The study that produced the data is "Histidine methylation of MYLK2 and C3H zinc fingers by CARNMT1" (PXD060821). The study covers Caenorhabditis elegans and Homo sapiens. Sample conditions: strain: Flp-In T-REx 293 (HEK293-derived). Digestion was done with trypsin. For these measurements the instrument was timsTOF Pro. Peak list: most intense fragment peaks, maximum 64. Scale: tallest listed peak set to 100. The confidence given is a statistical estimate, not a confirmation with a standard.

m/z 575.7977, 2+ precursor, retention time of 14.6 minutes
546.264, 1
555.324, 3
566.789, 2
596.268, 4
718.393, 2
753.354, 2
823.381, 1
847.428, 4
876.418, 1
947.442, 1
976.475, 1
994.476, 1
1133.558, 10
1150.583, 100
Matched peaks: 596.268 = y4 | 994.476 = y8 | 555.324 = b5 | 718.393 = b6 +Y | 847.428 = b7 +E | 976.475 = b8 +E | 566.789 = p-H2O++ | 1150.583 = p
Peptide candidates:
1) RLGLDYEER: fairly high
Elemental formula: C49H79N15O17
Monoisotopic mass: 1149.5778 Da
Intensity explained: 88%
Backbone bonds with an ion: 5 of 8
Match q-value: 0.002
Source protein: Prohibitin-2 (PHB2, Q99623)
Location: 123-131
Organism: Homo sapiens
Precursor neutral mass: 1149.581 Da
Termini: one end was not made by the enzyme
Stretches of unproven order: L2-D5